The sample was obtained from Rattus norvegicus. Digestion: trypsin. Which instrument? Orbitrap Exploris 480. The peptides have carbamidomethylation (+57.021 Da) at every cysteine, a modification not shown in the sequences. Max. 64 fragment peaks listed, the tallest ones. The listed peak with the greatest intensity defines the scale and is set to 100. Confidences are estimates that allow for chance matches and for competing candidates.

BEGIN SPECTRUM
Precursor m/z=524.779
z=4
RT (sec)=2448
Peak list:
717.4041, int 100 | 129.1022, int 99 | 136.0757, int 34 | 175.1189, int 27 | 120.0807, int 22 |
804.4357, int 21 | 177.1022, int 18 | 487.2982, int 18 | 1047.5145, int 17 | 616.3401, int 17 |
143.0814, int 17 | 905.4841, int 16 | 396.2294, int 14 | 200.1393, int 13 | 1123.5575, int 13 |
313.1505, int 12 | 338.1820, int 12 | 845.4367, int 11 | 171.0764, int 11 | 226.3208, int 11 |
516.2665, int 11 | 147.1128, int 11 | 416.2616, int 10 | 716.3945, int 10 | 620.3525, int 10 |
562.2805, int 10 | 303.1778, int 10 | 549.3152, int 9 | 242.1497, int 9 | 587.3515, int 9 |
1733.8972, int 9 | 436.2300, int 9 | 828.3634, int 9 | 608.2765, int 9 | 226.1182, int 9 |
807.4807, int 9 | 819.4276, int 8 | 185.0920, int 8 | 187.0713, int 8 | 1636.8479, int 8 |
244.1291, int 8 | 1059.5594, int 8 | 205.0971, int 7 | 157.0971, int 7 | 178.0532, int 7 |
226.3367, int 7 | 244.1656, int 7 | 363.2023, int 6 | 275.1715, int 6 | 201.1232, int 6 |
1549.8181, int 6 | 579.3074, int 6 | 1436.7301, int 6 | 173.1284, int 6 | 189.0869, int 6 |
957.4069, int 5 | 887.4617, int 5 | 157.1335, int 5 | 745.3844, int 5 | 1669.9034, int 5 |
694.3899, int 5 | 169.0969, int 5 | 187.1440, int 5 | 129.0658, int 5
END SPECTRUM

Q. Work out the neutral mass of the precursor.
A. Result 2095.087 Da; calc: (m/z − 1.00728) × 4.

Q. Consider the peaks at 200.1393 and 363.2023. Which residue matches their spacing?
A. The residue matching the gap of 163.0630 is tyrosine (Y), residue mass 163.0633.

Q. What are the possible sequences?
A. AKYPSLGQKPGGSDFLM(+15.99)KR (prob. 98%)

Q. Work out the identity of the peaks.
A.
175.1189,y1
1123.5575,y10
562.2805,y10(2+)
1436.7301,y13
1549.8181,y14
1636.8479,y15
1733.8972,y16
200.1393,b2
363.2023,b3
905.4841,y8-CH4SO
1059.5594,y10-CH4SO
1669.9034,y16-CH4SO
120.0807,imm F
136.0757,imm Y
Likely interfering peptide: IGGHGGEYGEEALQR/3 at m/z 524.92, with y2 303.1778, y3 416.2616, y4 487.2982, b7 608.2765, y5 616.3401, y6 745.3844, b9 828.3634, b10 957.4069